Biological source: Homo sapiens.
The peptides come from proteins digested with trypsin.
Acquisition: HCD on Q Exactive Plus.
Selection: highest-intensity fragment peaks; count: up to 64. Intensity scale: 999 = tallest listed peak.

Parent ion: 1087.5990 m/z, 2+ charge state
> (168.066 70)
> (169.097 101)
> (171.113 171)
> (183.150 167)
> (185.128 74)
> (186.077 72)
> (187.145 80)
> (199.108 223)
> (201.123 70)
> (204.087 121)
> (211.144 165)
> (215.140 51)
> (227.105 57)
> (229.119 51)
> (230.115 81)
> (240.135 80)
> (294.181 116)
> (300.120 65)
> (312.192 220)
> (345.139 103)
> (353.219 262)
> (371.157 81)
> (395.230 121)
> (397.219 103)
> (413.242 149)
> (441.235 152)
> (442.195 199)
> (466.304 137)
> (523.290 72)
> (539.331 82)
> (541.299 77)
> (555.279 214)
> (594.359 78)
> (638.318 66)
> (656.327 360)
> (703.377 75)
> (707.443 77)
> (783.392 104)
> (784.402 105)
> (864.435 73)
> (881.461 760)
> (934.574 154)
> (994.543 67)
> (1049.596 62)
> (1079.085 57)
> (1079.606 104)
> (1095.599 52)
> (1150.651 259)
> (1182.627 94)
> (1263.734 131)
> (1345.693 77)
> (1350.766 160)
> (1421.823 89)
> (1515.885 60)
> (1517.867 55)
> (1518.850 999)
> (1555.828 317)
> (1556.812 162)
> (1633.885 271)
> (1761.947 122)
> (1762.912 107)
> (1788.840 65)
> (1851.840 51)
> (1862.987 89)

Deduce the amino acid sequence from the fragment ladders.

Precursor m/z = 1087.5990, charge = 2+, neutral mass = 2173.183 Da.

y fragments, read from the C-terminus, starting with one water and one proton (19.018):
y1 185.128: +166.110 = R(+10.01)
y3 353.219: +168.091 = a gap consistent with A + P
y4 466.304: +113.085 = L/I
y5 594.359: +128.055 = Q
y6 707.443: +113.084 = L/I
y8 934.574: +227.131 = a gap consistent with A + R, or L/I + N, or Q + V
y9 1049.596: +115.022 = D
y10 1150.651: +101.055 = T
y11 1263.734: +113.083 = L/I
y12 1350.766: +87.032 = S
y14 1518.850: +168.084 = a gap consistent with A + P
y15 1633.885: +115.035 = D
y16 1761.947: +128.062 = Q
y17 1862.987: +101.040 = T
Between the last y ion and the whole peptide (MH+): 311.20 = an unresolved gap

Reading from the N-terminal end, the b series starts at a proton (1.007):
b2 199.108: +198.101 = a gap consistent with P + T
b3 312.192: +113.084 = L/I
b4 413.242: +101.050 = T
b5 541.299: +128.057 = Q
b6 656.327: +115.028 = D

These singly charged ions give only part of the sequence: <198.101>LTQD<168.084>SLTD<227.131>LQL<168.091>R(+10.01). L stands for leucine or isoleucine, which have the same mass.

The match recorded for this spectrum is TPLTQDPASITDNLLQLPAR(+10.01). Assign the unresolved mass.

The gap of 198.101 is TP, calculated 198.100.
The gap of 168.084 is PA, calculated 168.090.
The gap of 227.131 is NL, calculated 227.127.
The gap of 168.091 is PA, calculated 168.090.
Total: 2173.162 Da calculated, 2173.183 Da from the precursor.

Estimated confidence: high, 90%
Peak labels: internal-PA (169.097), a(2) (171.113), internal-PL-CO (183.150), y(1) (185.128), internal-LT-CO (187.145), b(2) (199.108), internal-SI (201.123), internal-PL (211.144), internal-LT (215.140), internal-TQ (230.115), b(3)-H2O (294.181), b(3) (312.192), internal-TQD (345.139), y(3) (353.219), internal-DPAS (371.157), b(4)-H2O (395.230), b(4) (413.242), internal-TQDP (442.195), y(4) (466.304), b(5)-H2O (523.290), b(5) (541.299), internal-PLTQD (555.279), y(5) (594.359), b(6)-H2O (638.318), b(6) (656.327), y(6) (707.443), y(8) (934.574), y(9) (1049.596), parent-NH3++ (1079.085), y(10) (1150.651), y(11) (1263.734), y(12) (1350.766), y(14) (1518.850), y(15) (1633.885), y(16) (1761.947), y(17) (1862.987)